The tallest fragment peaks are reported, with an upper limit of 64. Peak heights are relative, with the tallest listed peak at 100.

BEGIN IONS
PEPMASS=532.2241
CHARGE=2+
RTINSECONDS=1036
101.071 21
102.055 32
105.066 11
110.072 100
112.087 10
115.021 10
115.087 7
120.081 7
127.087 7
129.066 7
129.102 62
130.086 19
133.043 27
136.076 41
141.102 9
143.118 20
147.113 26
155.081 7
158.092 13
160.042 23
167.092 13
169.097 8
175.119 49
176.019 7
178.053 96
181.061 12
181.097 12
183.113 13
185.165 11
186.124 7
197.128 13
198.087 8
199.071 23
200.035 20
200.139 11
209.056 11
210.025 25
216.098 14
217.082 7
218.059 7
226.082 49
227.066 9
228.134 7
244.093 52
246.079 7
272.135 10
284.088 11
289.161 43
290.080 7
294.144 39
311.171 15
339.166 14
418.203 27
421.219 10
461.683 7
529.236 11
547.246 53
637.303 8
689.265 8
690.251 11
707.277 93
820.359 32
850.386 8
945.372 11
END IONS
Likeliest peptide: ENIC[Carbamidomethyl]EENR (0.90)
Modified residues: carbamidomethylation on C4; Formula: C40H66N14O18S; Mass error: -6.0 ppm; Backbone bonds with an ion: 6 of 7; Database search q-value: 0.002; Neutral mass: 1062.434 Da; Order not shown by the fragments: E1-N2
Fragment ions:
* 175.119 = y1+
* 289.161 = y2+
* 418.203 = y3+
* 547.246 = y4+
* 707.277 = y5+
* 820.359 = y6+
* 244.093 = b2+
* 158.092 = y1-NH3+
* 272.135 = y2-NH3+
* 529.236 = y4-H2O+
* 689.265 = y5-H2O+
* 690.251 = y5-NH3+
* 226.082 = b2-H2O+
* 227.066 = b2-NH3+
* 339.166 = b3-H2O+
* 102.055 = a1+
* 216.098 = a2+
* 112.087 = imm(R-NH3)
* 133.043 = imm(C(cam))

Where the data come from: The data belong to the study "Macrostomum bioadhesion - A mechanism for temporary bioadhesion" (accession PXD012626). The sample comes from Macrostomum lignano. Sample details: strain: DV1; material: adhesive footprints. Digestion of the proteins employed trypsin. The mass spectrometer used was Q Exactive, with HCD as the fragmentation method.